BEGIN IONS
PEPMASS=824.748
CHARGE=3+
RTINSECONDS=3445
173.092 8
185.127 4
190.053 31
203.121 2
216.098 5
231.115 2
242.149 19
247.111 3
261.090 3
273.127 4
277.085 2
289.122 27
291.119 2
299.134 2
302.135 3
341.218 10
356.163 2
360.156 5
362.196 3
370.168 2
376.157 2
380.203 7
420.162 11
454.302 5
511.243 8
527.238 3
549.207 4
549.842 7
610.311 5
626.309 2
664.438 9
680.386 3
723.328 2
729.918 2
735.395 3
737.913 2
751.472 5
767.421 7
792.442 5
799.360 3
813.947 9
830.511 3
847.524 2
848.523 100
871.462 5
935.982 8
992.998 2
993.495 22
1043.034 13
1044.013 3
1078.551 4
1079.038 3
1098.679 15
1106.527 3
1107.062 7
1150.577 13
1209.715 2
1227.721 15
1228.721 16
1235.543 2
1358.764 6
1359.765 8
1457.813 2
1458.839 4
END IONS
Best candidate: TASGAVDEDALTLEELEEQQR[Label:13C(6)]R[Label:13C(6)]
How sure: 0.90
Lower-ranked matches: n/a
PTMs: a heavy SILAC label on R21 and a heavy SILAC label on R22
Chemical formula: C88[13C]12H166N30O42
Theoretical neutral mass: 2471.2178 Da
Intensity explained: 18%
Source protein: Zinc finger CCHC domain-containing protein 8 (ZCCHC8, Q6NZY4)
Order not shown by the fragments: T1-A2, A10-R22
Identified fragments: [(993.495, "y16++"), (1043.034, "y17++"), (1150.577, "y20++"), (813.947, "y13++"), (935.982, "y15++"), (173.092, "b2"), (1107.062, "y19++"), (871.462, "y14++"), (1078.551, "y18++"), (299.134, "b4-H2O")]

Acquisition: The specimen is from Homo sapiens. Experimental condition: strain: HAP1; material: cells; dose: 5 µM; time: 4 hours; extract: diGly (ubiquitin remnant) peptide enrichment. Protease for the digest: trypsin. Instrument used: Q Exactive Plus. Fragmentation used: HCD.